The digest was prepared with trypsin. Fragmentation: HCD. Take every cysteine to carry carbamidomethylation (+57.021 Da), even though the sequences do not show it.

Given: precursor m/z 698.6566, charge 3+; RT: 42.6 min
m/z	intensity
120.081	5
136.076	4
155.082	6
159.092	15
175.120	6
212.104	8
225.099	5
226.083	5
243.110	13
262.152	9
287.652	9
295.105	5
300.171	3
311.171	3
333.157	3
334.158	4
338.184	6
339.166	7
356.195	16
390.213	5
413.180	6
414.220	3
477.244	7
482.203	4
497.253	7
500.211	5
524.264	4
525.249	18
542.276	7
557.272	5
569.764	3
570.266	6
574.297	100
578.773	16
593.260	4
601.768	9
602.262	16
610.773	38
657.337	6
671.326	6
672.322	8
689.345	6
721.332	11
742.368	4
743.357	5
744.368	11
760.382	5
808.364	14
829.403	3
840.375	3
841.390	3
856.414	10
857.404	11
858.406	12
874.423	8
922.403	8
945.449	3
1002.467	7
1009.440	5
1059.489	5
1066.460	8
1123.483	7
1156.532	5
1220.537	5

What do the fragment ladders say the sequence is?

In neutral form, the 3+ precursor at m/z 698.6566 has a mass of 2092.948 Da.

y ladder as read from the C-terminus, with water plus a proton (19.018) as the base:
y1 175.120: +156.102 = R
y2 262.152: +87.032 = S
y3 390.213: +128.061 = Q
y4 477.244: +87.031 = S
y5 574.297: +97.053 = P
y6 721.332: +147.035 = M(+15.99)
y7 808.364: +87.032 = S
y8 922.403: +114.039 = N
y9 1009.440: +87.037 = S
y10 1066.460: +57.020 = G
y11 1123.483: +57.023 = G
y12 1220.537: +97.054 = P
Interval from the last y ion to the full peptide (MH+): 873.42 = unidentified residues

From the N-terminus, the b series, with one proton (1.007) as its origin:
b2 243.110: +242.103 = a gap that fits N + Q (order open)
b3 356.195: +113.085 = L/I
b4 542.276: +186.081 = W
b5 689.345: +147.069 = F
b6 760.382: +71.037 = A
b7 874.423: +114.041 = N

Combined: <242.103>LWFANPGGSNSM[Oxidation]PSQSR. These steps give only the mass of each gap. Mass does not tell L from I, so L stands for either.

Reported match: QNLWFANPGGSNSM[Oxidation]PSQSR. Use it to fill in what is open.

242.103 = QN (calculated 242.102)
Whole peptide: calculated 2092.938 Da, measured 2092.948.

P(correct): 0.99
Fragment assignments: {"y5": 574.297, "y12^2": 610.773, "b4-17": 525.249, "y12-64^2": 578.773, "b3": 356.195, "y12-17^2": 602.262, "imm. W": 159.092, "y7": 808.364, "b2": 243.110, "y8-64": 858.406, "y7-64": 744.368, "b7-17": 857.404, "y6": 721.332, "b7-18": 856.414, "y5^2": 287.652, "y12-18^2": 601.768, "y2": 262.152, "b5-17": 672.322, "y8": 922.403, "b7": 874.423, "int. NP": 212.104, "y10": 1066.460, "y4": 477.244, "y10-64": 1002.467, "b4": 542.276, "b3-17": 339.166, "y11": 1123.483, "y1": 175.120, "int. PGGSN": 413.180, "b5": 689.345, "b5-18": 671.326, "b3-18": 338.184, "y6-64": 657.337, "int. PG": 155.082, "b6-17": 743.357, "b6": 760.382, "b2-18": 225.099, "imm. F": 120.081, "int. PGGSNS": 500.211, "y11-64": 1059.489, "y12-64": 1156.532, "b2-17": 226.083, "y5-17": 557.272, "y12": 1220.537, "y9": 1009.440, "y3": 390.213, "int. WF": 334.158, "b6-18": 742.368, "b4-18": 524.264, "int. FAN": 333.157, "y9-64": 945.449, "int. LW": 300.171}